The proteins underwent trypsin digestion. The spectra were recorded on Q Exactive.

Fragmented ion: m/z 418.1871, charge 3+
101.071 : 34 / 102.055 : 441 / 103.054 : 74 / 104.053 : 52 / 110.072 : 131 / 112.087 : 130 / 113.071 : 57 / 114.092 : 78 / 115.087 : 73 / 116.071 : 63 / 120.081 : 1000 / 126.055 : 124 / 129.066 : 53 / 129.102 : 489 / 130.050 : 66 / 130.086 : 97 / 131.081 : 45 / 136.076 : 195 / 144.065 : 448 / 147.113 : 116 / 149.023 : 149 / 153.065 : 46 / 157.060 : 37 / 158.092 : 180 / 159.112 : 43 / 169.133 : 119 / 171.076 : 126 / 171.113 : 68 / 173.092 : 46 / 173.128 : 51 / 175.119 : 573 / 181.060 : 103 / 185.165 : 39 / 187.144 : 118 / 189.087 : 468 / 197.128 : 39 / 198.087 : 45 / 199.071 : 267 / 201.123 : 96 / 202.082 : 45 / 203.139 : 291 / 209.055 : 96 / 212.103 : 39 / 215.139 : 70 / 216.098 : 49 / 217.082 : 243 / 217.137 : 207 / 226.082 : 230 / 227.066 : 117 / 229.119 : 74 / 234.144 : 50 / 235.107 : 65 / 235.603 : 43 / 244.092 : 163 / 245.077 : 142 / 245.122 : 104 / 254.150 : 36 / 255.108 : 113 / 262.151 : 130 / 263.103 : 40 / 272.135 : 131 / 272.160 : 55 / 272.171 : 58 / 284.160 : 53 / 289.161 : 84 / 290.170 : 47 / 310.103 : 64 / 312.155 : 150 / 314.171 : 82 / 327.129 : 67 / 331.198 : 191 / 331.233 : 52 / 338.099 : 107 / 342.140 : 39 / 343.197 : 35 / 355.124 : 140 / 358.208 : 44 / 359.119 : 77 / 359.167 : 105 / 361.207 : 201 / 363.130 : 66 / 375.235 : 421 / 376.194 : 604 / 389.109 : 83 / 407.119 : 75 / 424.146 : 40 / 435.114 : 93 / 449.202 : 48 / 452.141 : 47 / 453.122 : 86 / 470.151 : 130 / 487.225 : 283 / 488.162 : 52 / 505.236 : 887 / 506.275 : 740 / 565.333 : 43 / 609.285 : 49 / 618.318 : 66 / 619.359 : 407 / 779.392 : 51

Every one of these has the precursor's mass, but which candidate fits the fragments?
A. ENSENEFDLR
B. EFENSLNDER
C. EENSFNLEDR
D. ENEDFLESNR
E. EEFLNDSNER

Answer: D

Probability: 99%
Peak assignments:
* 102.06 = a1
* 112.09 = R-NH3 immonium
* 120.08 = F immonium
* 158.09 = y1-NH3
* 175.12 = y1
* 216.10 = a2
* 226.08 = b2-H2O
* 227.07 = b2-NH3
* 244.09 = b2
* 272.14 = y2-NH3
* 289.16 = y2
* 355.12 = b3-H2O
* 359.12 = NED internal
* 359.17 = y3-NH3
* 376.19 = y3
* 470.15 = b4-H2O
* 487.23 = y4-H2O
* 488.16 = b4
* 505.24 = y4
* 618.32 = y5